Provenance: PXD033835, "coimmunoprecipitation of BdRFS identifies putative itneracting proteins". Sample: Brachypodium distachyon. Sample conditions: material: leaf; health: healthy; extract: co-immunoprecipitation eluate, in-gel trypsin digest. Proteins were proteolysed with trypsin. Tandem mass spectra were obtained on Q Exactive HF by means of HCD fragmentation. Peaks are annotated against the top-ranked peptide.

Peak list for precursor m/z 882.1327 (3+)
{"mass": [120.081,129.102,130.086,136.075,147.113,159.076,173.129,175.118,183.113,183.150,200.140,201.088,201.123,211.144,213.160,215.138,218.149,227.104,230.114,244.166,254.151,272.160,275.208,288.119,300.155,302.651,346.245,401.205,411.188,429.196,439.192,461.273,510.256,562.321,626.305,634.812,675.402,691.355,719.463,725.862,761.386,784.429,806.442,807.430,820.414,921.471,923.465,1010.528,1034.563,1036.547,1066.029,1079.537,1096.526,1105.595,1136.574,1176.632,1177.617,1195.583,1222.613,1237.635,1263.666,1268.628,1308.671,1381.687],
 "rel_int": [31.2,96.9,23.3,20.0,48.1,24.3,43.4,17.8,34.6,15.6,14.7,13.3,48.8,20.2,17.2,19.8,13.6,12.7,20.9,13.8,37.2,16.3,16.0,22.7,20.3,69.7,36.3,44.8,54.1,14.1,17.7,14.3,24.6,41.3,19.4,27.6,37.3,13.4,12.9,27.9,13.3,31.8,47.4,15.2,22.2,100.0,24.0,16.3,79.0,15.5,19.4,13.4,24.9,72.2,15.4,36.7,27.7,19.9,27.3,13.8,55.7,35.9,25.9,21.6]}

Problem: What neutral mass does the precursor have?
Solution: It is 2643.376 Da, since (m/z − 1.00728) × 3 gives that value.

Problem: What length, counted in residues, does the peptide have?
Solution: It contains 25 residues.

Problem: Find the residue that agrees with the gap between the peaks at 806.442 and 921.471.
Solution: The difference is 115.029, which corresponds to aspartate (D), residue mass 115.027.

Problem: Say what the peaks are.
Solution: y1+ +K = 147.11; y2+ +K = 275.21; y3+ +A = 346.25; y4+ +D = 461.27; y5+ +T = 562.32; y6+ +L = 675.40; y7+ +M = 806.44; y8+ +D = 921.47; y9+ +L = 1034.56; y10+ +A = 1105.60; y11+ +A = 1176.63; y12+ +S = 1263.67; y20++ = 1066.03; y23++ +AEI = 1222.61; b2+ +LS = 201.12; b3+ +A = 272.16; b4+ +E = 401.21; b7+ +INR = 784.43; b9+ +PE = 1010.53; b12+ +NSG = 1268.63; b12++ = 634.81; b13+ +L = 1381.69; b13++ = 691.36; y1-H2O+ = 129.10; y1-NH3+ = 130.09; b2-H2O+ = 183.11; b3-H2O+ = 254.15; b12-NH3++ = 626.31; b14-H2O++ = 725.86; b15-H2O++ = 761.39; a2+ = 173.13; a3+ = 244.17; int(SA) = 159.08; int(AK) = 200.14; int(AE) = 201.09; int(LT) = 215.14; int(PE) = 227.10; int(SAA) = 230.11; int(SAE) = 288.12; int(ALD) = 300.16

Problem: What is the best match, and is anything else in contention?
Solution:
  LSAEINRPENSGLSAALDMLTDAKK | 0.99